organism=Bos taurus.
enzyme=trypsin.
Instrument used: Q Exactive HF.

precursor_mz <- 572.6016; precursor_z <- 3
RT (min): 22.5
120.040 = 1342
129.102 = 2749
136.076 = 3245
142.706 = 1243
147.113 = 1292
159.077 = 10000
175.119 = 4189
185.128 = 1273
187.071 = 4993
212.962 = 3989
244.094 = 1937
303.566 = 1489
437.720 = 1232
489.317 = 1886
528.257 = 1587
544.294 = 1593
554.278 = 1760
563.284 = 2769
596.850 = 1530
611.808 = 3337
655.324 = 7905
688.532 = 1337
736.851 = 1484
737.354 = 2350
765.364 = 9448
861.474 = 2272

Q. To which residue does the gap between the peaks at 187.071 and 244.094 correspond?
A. They sit 57.023 apart, and that matches glycine (G) (residue mass 57.021).

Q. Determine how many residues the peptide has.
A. A total of 15 residues.

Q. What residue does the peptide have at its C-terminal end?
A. The residue is arginine (R).

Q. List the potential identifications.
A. DAGYSTEMKEDSVKR 0.99

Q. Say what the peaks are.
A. 136.076 is imm Y, 159.077 is a2, 175.119 is y1, 187.071 is b2, 244.094 is b3, 489.317 is y4, 611.808 is y10++, 655.324 is y11++, 736.851 is y12++, 737.354 is y12++ M+1, 765.364 is y13++, 861.474 is y7

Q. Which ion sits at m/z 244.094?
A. Ion: b3. m/z: 244.094. Corresponds to the first 3 residues (DAG), charge 1+.

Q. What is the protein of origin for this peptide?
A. Mitochondrial enolase superfamily member 1 (ENOSF1, Q2KIA9), residues 411 to 425.

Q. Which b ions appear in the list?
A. b2 and b3.